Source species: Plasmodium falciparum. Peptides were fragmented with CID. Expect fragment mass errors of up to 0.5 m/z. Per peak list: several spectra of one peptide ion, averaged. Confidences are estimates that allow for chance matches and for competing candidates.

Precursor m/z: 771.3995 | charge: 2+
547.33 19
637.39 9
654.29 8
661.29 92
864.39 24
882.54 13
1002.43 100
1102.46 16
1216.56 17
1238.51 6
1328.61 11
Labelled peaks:
547.33  y4
661.29  y5
864.39  b8-NH3
1002.43  y8
1238.51  b11
1328.61  y11
Candidates:
* NVLNVLDINNEER 90%
PTMs: none | Formula: C64H108N20O24 | Theoretical neutral mass: 1540.7845 Da | Cleavages seen: 5 of 12